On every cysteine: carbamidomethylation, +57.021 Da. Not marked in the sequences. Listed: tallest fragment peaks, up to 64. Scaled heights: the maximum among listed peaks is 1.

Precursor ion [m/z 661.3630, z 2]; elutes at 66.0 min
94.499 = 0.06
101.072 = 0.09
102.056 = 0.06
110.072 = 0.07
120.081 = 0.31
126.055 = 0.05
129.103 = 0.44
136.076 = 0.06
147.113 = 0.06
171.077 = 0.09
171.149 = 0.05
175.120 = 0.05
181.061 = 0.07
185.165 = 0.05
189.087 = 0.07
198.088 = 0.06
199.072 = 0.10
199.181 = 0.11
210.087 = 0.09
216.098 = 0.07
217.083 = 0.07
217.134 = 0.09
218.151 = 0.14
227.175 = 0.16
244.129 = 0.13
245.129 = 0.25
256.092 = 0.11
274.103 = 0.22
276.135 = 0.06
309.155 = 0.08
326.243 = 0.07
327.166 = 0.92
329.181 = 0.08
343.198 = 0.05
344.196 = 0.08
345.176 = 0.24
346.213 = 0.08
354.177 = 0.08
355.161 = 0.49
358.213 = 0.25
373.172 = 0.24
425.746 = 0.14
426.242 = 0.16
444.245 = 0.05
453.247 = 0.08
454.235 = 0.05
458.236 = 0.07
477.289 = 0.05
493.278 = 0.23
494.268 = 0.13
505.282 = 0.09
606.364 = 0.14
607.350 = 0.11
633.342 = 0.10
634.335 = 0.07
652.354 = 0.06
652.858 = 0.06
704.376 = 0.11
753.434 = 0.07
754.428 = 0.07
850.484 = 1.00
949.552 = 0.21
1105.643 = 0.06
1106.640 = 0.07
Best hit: Q(deam)SGVVPFIFQAK
Chance of being right: 0.98
Other possibilities: -
PTMs: deamidation on Q1 | Elemental formula: C63H96N14O17 | Calculated mass: 1320.7078 Da | Precursor mass error: +2.8 ppm | Matched intensity: 67% | Bonds covered: 10 of 11 | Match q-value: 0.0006 | Taxon: Homo sapiens | Precursor neutral mass: 1320.711 Da
Assigned peaks: y1 +K (147.113); y2 +A (218.151); y3 +Q (346.213); y4 +F (493.278); y5 +I (606.364); y6 +F (753.434); y7 +P (850.484); y7++ (425.746); y8 +V (949.552); y10 +GV (1105.643); b2 +Q(deam)S (217.083); b3 +G (274.103); b4 +V (373.172); y1-H2O (129.103); y3-NH3 (329.181); b2-H2O (199.072); b3-H2O (256.092); b4-H2O (355.161); b5-H2O (454.235); a1 (102.056); a2 (189.087); a4 (345.176); precursor-H2O++ (652.354); internal-PF-CO (217.134); internal-SGV (244.129); internal-PF (245.129); internal-FQ (276.135); internal-SGVV (343.198); internal-VPF (344.196); internal-PFI (358.213); internal-PFIF (505.282); internal-PFIFQ (633.342); internal-PFIFQA (704.376); imm Q (101.072); imm F (120.081); precursor-H2O++ M+1 (652.858); y10 M+1 (1106.640)

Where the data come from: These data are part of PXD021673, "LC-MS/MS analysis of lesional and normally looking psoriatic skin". Sample origin: Homo sapiens. The proteins were cleaved with trypsin. Instrument and fragmentation method: Q Exactive, HCD.